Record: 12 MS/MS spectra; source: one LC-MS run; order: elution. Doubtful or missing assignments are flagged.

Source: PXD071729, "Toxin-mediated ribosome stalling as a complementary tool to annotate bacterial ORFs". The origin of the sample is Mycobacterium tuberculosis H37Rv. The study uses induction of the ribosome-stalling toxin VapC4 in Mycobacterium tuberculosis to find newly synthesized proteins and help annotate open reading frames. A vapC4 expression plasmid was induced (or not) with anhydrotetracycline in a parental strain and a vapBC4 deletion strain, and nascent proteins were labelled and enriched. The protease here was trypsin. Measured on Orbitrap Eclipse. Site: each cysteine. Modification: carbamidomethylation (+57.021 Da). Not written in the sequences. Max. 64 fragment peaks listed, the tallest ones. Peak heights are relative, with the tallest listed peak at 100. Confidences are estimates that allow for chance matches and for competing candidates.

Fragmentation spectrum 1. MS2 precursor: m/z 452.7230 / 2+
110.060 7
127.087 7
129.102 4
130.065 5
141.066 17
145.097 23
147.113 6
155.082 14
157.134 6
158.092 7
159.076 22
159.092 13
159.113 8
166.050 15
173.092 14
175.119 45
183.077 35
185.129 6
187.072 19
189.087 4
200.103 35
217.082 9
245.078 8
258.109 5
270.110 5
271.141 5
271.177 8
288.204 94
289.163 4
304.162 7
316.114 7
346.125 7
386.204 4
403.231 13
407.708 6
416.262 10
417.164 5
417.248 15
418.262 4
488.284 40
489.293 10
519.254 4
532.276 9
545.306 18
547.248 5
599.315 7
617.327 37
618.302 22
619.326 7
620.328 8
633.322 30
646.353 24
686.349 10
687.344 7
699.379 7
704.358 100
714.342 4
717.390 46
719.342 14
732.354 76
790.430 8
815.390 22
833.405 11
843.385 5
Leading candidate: ATDEALER, almost certain, 99%
Modifications: none | Intensity explained: 32%
Fragment annotation: 732.354 y6 | 175.119 y1 | 488.284 y4 | 617.327 y5 | 145.097 a2 | 815.390 y7-H2O | 417.248 y3 | 155.082 b2-H2O | 173.092 b2 | 833.405 y7 | 158.092 y1-NH3 | 599.315 y5-H2O | 346.125 int TDE | 304.162 y2 | 316.114 int DEA | 417.164 b4 | 270.110 b3-H2O | 714.342 y6-H2O
Apparently also in the isolation window: GEATEQLR/2 at m/z 452.23, with 187.072 b2 | 258.109 b3 | 288.204 y2 | 416.262 y3 | 545.306 y4 | 646.353 y5 | 717.390 y6

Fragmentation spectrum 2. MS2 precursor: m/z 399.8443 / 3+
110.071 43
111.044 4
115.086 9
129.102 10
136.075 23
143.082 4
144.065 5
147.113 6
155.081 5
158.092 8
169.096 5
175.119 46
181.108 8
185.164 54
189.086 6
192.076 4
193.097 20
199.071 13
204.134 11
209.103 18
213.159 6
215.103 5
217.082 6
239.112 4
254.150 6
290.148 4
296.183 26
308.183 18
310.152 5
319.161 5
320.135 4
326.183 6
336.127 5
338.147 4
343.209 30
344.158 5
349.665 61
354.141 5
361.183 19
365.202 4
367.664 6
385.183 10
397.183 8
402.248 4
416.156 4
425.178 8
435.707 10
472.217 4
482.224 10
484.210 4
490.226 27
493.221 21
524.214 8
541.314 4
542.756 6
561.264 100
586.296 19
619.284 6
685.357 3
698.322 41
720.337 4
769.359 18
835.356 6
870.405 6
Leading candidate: AAGYDTHYDGK, highly likely, 90%
Modifications: none | Intensity explained: 16%
Fragment annotation: 110.071 immonium H | 136.075 immonium Y | 204.134 y2 | 129.102 y1-H2O | 482.224 y4 | 115.086 a2 | 619.284 y5 | 147.113 y1 | 835.356 y7 | 319.161 y3 | 143.082 b2 | 720.337 y6
Apparently also in the isolation window: LVDTAHAEADR/3 at m/z 399.87, with 175.119 y1 | 213.159 b2 | 290.148 y2 | 361.183 y3 | 490.226 y4 | 561.264 y5 | 698.322 y6 | 769.359 y7 | 870.405 y8

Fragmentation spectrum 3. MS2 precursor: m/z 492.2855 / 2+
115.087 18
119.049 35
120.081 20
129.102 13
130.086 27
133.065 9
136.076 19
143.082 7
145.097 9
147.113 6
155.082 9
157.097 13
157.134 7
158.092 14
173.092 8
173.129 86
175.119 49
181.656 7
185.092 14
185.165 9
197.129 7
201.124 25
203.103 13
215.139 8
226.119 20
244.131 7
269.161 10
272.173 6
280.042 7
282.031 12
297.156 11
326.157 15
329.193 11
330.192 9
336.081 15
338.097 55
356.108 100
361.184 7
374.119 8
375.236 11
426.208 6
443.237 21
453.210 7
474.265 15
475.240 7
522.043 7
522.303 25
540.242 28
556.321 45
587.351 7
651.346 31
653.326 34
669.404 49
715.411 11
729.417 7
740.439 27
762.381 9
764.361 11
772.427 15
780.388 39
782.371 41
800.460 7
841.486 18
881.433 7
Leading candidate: AATALLNGPR, almost certain, 99%
Modifications: none | Intensity explained: 25%
Fragment annotation: 175.119 y1 | 669.404 y6 | 556.321 y5 | 740.439 y7 | 443.237 y4 | 226.119 b3-H2O | 841.486 y8 | 115.087 a2 | 158.092 y1-NH3 | 329.193 y3 | 297.156 b4-H2O | 143.082 b2 | 244.131 b3 | 272.173 y2 | 426.208 y4-NH3

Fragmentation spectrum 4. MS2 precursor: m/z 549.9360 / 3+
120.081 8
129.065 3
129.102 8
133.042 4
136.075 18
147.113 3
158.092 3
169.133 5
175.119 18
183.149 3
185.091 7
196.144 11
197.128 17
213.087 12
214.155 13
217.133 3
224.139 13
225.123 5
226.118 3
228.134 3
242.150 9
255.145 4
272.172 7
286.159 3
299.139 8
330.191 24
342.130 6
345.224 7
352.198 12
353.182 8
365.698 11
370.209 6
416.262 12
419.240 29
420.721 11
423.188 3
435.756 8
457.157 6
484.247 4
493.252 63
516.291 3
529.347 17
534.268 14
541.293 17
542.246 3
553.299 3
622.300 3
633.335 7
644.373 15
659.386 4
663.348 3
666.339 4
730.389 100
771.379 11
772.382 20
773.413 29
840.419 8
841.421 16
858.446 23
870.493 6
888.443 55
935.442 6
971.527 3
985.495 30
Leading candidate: GVCPFAQKEDAAAQR, highly likely, 90%
Modifications: only the fixed ones | Intensity explained: 13%
Fragment annotation: 888.443 b8 | 175.119 y1 | 120.081 immonium F | 129.102 a2 | 133.042 immonium C(cam) | 666.339 y12(2+) | 516.291 y5 | 158.092 y1-NH3
Apparently also in the isolation window: QLQPVDFPR/2 at m/z 550.30, with 242.150 b2 | 272.172 y2 | 370.209 b3 | 419.240 y3 | 534.268 y4 | 633.335 y5 | 730.389 y6 | 858.446 y7 | 971.527 y8

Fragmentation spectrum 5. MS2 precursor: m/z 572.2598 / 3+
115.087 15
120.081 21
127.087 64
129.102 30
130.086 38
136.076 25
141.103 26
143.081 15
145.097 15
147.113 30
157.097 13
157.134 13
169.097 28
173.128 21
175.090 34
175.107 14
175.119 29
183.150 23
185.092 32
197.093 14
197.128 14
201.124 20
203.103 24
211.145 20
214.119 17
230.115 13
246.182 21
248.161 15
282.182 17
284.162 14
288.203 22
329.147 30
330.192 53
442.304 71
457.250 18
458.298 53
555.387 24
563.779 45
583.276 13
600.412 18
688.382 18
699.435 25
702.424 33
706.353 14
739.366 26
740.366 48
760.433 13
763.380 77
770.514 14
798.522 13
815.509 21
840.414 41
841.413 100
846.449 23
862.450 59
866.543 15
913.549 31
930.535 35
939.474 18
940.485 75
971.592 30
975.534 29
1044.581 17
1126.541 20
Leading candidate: AMAAEDPEAKEDYFK, about even, 60%
Fragment annotation: 563.779 y9(2+) | 130.086 y1-NH3 | 175.090 a2 | 147.113 y1 | 129.102 y1-H2O | 136.076 immonium Y | 120.081 immonium F | 1126.541 y9 | 457.250 y3
Apparently also in the isolation window: VNDLM(ox)LPVVK/2 at m/z 572.33, with 214.119 b2 | 246.182 y2 | 329.147 b3 | 442.304 y4 | 555.387 y5 | 702.424 y6 | 815.509 y7 | 930.535 y8 | 1044.581 y9

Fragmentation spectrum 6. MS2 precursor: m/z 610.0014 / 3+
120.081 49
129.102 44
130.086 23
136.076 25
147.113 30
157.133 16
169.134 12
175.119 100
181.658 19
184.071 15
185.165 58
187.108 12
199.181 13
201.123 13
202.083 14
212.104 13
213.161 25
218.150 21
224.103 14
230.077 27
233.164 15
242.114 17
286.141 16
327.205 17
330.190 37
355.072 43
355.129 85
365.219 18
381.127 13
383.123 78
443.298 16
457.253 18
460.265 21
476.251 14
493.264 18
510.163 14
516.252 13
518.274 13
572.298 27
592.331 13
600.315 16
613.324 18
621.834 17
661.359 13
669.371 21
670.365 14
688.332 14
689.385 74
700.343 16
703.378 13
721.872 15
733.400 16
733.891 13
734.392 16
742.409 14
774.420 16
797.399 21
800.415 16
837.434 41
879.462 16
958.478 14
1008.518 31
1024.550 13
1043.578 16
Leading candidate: VADVVMVAPGSIPVTTSGK, highly likely, 90%
Modifications: none | Intensity explained: 18%
Fragment annotation: 689.385 y7 | 129.102 y1-H2O | 1008.518 b11-H2O | 147.113 y1 | 130.086 y1-NH3 | 493.264 y5 | 1043.578 y11 | 286.141 b3 | 592.331 y6 | 187.108 y2-NH3

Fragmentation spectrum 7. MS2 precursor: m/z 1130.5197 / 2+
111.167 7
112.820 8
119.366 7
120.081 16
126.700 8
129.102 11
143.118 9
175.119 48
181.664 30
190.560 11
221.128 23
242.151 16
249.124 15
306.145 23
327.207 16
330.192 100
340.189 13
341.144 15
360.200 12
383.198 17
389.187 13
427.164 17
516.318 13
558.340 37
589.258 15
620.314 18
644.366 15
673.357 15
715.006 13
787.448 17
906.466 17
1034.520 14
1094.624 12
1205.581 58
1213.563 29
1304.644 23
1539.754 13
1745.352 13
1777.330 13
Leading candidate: TFGLETM(ox)CVGGGQGMAMVIER, highly likely, 90%
Modifications: oxidation on M7 | Intensity explained: 32%
Fragment annotation: 1205.581 y12 | 175.119 y1 | 1304.644 y13 | 306.145 b3 | 221.128 a2 | 906.466 y8 | 120.081 immonium F | 249.124 b2 | 1034.520 y9 | 516.318 y4

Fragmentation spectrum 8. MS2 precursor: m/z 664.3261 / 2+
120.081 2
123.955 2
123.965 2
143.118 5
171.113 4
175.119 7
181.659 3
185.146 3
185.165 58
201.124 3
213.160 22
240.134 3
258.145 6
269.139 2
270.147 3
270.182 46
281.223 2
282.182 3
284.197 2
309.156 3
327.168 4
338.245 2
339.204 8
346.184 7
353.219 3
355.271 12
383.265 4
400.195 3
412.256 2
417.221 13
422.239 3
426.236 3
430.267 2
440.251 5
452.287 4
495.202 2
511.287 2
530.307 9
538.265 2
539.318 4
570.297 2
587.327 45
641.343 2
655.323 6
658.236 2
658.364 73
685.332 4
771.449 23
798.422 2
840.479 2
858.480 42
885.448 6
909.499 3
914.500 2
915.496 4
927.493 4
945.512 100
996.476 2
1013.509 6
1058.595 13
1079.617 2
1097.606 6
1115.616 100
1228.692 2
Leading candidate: QWQSLFYAER, highly likely, 90%
Modifications: none | Intensity explained: 5%
Fragment annotation: 175.119 y1 | 885.448 y7 | 655.323 prec-H2O(2+) | 1013.509 y8 | 685.332 y5 | 538.265 y4 | 798.422 y6 | 996.476 y8-NH3 | 120.081 immonium F
Apparently also in the isolation window: VIGLSSIAGIAGNR/2 at m/z 664.39, with 213.160 b2 | 270.182 b3 | 346.184 y3 | 383.265 b4 | 417.221 y4 | 530.307 y5 | 587.327 y6 | 658.364 y7 | 771.449 y8 | 858.480 y9 | 945.512 y10 | 1058.595 y11 | 1115.616 y12

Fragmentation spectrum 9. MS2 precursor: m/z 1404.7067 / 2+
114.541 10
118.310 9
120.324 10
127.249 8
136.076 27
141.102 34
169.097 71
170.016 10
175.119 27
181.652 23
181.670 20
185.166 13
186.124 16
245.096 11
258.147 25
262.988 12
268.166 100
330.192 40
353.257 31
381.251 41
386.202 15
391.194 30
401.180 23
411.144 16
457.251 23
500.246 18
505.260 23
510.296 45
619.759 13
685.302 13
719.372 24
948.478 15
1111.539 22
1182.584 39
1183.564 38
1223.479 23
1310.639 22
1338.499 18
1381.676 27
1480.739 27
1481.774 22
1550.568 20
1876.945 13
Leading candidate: LGSYPAVLEPDSVVAQAYQTTQVSER, highly likely, 90%
Modifications: none | Intensity explained: 46%
Fragment annotation: 268.166 int PAV | 510.296 int PAVLE | 381.251 int PAVL | 1182.584 y10 | 391.194 y3 | 175.119 y1 | 1381.676 y12 | 136.076 immonium Y | 1480.739 y13 | 258.147 b3 | 719.372 y6 | 1310.639 y11 | 1111.539 y9 | 500.246 b5-H2O | 948.478 y8

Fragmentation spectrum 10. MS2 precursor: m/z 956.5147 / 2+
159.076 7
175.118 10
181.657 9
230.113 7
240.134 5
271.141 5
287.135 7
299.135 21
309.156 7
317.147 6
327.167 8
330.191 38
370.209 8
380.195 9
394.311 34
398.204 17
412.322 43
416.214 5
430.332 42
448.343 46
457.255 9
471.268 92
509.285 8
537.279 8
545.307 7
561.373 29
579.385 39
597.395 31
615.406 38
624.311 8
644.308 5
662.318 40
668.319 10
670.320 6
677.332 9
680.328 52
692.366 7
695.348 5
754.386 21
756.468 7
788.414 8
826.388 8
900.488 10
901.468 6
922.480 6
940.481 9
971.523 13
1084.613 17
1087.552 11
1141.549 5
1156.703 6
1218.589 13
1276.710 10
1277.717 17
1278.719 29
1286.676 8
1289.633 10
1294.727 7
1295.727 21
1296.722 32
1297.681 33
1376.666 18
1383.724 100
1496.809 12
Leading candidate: SAASVLPSDLANLEQAGLR, almost certain, 99%
Modifications: none | Intensity explained: 21%
Fragment annotation: 1383.724 y13 | 299.135 b4-H2O | 398.204 b5-H2O | 1084.613 y10 | 971.523 y9 | 1496.809 y14 | 175.118 y1 | 900.488 y8 | 1286.676 y12 | 370.209 int QAGL | 159.076 b2 | 230.113 b3 | 692.366 y13(2+) | 317.147 b4 | 416.214 b5
Apparently also in the isolation window: TANLHSAMFSVPADPAQR/2 at m/z 956.97, with 287.135 b3 | 471.268 y4 | 537.279 b5 | 624.311 b6 | 695.348 b7 | 754.386 y7 | 826.388 b8 | 940.481 y9 | 1087.552 y10 | 1218.589 y11 | 1289.633 y12 | 1376.666 y13

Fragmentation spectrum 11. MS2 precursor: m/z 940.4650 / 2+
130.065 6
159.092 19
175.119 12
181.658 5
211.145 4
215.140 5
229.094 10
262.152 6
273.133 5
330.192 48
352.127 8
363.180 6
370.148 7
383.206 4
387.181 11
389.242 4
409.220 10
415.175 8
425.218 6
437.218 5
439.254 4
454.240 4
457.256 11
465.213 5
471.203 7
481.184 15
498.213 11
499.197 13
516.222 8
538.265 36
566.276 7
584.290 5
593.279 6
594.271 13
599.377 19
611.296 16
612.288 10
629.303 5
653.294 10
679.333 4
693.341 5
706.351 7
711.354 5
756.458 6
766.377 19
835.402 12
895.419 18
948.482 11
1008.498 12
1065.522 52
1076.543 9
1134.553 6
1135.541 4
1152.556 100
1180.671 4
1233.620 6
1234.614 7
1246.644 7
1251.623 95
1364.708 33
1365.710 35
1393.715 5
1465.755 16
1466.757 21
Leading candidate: GGNWTIVSGLEIDEFSR, almost certain, 99%
Modifications: none | Intensity explained: 68%
Fragment annotation: 1152.556 y10 | 1251.623 y11 | 1065.522 y9 | 538.265 y4 | 1365.710 y12 isotope | 1364.708 y12 | 1466.757 y13 isotope | 766.377 y6 | 159.092 immonium W | 895.419 y7 | 1465.755 y13 | 611.296 b6-H2O | 499.197 b5-NH3 | 175.119 y1 | 1008.498 y8 | 387.181 a4 | 498.213 b5-H2O | 653.294 y5 | 229.094 b3 | 409.220 y3 | 516.222 b5 | 415.175 b4 | 1234.614 y11-H2O isotope | 262.152 y2 | 1233.620 y11-H2O | 1134.553 y10-H2O | 215.140 int TI | 629.303 b6 | 711.354 b7-NH3

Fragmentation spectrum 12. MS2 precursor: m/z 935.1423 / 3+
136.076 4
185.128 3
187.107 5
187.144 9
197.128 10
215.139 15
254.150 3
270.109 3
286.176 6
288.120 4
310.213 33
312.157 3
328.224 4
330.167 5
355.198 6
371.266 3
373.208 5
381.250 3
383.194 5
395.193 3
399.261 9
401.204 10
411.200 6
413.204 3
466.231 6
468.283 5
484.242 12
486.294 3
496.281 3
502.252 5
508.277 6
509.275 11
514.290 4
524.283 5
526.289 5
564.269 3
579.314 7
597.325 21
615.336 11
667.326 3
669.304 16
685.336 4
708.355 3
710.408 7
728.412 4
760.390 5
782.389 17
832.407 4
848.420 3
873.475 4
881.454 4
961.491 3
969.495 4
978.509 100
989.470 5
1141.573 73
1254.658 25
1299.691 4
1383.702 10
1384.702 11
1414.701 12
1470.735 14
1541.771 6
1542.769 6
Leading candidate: VGYAAAFSVPANQLPQTVFDDSHAGLK, about even, 60%
Fragment annotation: 1414.701 y13 | 989.470 y9 | 969.495 y18(2+) | 136.076 immonium Y | 848.420 b9-H2O
Apparently also in the isolation window: LTIASEIYPVLCGSAFK/2 at m/z 935.00, with 215.139 b2 | 328.224 b3 | 399.261 b4 | 486.294 b5 | 509.275 y5 | 615.336 b6 | 669.304 y6 | 782.389 y7 | 881.454 y8 | 978.509 y9 | 1141.573 y10 | 1254.658 y11 | 1383.702 y12 | 1470.735 y13 | 1541.771 y14